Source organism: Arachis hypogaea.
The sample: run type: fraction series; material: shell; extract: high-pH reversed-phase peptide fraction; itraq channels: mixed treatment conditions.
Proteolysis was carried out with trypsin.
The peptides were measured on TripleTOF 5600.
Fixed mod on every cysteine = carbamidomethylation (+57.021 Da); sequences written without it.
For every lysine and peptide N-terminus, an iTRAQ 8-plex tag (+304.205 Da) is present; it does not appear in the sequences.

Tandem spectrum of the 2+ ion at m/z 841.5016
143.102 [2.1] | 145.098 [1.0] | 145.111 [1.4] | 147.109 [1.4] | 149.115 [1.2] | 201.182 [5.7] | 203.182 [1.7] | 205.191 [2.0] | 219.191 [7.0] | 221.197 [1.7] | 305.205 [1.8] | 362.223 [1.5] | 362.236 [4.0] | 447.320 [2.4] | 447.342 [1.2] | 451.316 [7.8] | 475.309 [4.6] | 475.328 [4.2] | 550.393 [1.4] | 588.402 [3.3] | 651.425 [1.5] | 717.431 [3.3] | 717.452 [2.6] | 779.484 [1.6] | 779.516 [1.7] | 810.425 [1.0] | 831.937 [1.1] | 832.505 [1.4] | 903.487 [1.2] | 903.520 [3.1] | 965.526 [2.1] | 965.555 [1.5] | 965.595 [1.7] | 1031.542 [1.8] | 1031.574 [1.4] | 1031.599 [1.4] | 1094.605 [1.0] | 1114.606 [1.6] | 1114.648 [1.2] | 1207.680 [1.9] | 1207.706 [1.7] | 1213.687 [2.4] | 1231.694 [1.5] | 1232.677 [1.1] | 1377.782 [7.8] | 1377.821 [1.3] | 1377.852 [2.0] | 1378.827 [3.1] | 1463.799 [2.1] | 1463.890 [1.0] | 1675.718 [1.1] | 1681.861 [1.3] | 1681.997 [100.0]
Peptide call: GLLEGEGATVK 99%
Mods: only the fixed ones
Molecular formula: C60[13C]14H128N18[15N]2O23
Mass error: +0.9 ppm
Cleavages seen: 8 of 10
Explained peaks:
y1: 451.316
y2: 550.393
y3: 651.425
y5: 779.484
y7: 965.555
y8: 1094.605
y9: 1207.680
b1: 362.236
b2: 475.309
b3: 588.402
b4: 717.452
b6: 903.520
b8: 1031.574
b10: 1231.694
b9-H2O: 1114.606
b10-H2O: 1213.687
a2: 447.320
p-H2O++: 832.505
p: 1681.997